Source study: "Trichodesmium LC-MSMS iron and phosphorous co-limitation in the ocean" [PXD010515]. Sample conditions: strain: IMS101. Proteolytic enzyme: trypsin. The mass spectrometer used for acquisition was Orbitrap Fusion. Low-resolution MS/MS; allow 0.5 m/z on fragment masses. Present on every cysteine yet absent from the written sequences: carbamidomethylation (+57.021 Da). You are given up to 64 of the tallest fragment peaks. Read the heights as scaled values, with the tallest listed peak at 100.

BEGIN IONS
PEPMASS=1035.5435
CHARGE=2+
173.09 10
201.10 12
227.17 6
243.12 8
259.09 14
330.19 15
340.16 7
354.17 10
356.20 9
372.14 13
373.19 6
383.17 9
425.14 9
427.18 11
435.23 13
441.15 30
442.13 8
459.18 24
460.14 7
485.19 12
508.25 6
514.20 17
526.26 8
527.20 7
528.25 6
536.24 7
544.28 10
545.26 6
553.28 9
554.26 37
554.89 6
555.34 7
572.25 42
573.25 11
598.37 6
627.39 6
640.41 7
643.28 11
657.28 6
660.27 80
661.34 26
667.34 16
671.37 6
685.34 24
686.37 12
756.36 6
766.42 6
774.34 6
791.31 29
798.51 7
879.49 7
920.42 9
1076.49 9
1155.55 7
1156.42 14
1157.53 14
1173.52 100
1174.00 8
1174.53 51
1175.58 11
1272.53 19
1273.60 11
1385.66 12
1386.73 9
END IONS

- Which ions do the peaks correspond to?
  435.23 (y4), 660.27 (y6 +PQ), 791.31 (y7 +M), 920.42 (y8 +E), 1076.49 (y10 +GV), 1173.52 (y11 +P), 1272.53 (y12 +V), 1385.66 (y13 +I), 201.10 (b2 +SL), 330.19 (b3 +E), 459.18 (b4 +E), 572.25 (b5 +L), 685.34 (b6 +I), 798.51 (b7 +I), 643.28 (y6-NH3), 774.34 (y7-NH3), 1155.55 (y11-H2O), 1156.42 (y11-NH3), 441.15 (b4-H2O), 554.26 (b5-H2O), 667.34 (b6-H2O), 879.49 (b8-H2O), 173.09 (a2), 544.28 (a5), 657.28 (a6), 442.13 (b4-H2O+i), 460.14 (b4+i), 573.25 (b5+i), 661.34 (y6+i), 686.37 (b6+i), 1273.60 (y12+i), 1386.73 (y13+i)

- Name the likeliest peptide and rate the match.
  #1 SLEELIIVPGVEMPQNSSK	confident

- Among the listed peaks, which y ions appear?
  y4, y6, y7, y8, y10, y11, y12 and y13.

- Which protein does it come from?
  Clostridial hydrophobic (Tery_2459, Q112A3), residues 276 to 294.

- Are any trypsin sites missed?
  Zero.